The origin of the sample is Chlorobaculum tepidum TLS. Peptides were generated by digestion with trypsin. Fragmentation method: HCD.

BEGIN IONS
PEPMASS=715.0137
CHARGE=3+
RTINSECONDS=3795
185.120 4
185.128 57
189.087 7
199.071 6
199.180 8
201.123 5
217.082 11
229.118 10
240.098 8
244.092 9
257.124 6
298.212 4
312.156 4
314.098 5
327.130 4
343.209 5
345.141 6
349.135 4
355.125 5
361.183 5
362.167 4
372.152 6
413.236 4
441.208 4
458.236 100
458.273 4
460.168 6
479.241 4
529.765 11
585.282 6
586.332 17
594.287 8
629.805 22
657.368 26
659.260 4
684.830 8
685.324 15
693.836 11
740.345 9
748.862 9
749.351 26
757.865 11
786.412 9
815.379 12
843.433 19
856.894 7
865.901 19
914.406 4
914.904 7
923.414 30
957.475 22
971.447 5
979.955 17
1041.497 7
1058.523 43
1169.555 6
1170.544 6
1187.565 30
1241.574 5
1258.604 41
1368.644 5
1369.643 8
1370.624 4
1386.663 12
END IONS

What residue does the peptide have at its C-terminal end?
That is aspartate (D).

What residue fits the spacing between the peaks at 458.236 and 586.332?
The residue mass of lysine (K) is 128.095, which matches the gap of 128.096.

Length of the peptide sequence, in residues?
A total of 20 residues.

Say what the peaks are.
ion	m/z
b2	185.128
internal DT-CO	189.087
internal DT-H2O	199.071
internal LD-CO	201.123
internal DT	217.082
internal LD	229.118
internal DQ	244.092
internal QQ	257.124
b3	298.212
internal TDQ-H2O	327.130
internal TDQ	345.141
y3	361.183
internal DQQ	372.152
b4	413.236
y4-NH3	441.208
y4	458.236
internal DTDQ	460.168
y9++	479.241
y10++	529.765
y11-H2O++	585.282
y5	586.332
y11++	594.287
y12++	629.805
y6	657.368
y13-H2O++	684.830
y13-NH3++	685.324
y13++	693.836
b7-NH3	740.345
y14-H2O++	748.862
y14-NH3++	749.351
y14++	757.865
y7	786.412
y15++	815.379
y8	843.433
y16-H2O++	856.894
y16++	865.901
y17-H2O++	914.406
y17-NH3++	914.904
y17++	923.414
y9	957.475
y18-NH3++	971.447
y18++	979.955
y10-NH3	1041.497
y10	1058.523
y11-NH3	1170.544
y11	1187.565
y12-NH3	1241.574
y12	1258.604
y13-H2O	1368.644
y13-NH3	1369.643
y13	1386.663

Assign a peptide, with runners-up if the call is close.
ALLDTDQQAETNGEAKPARD [0.99]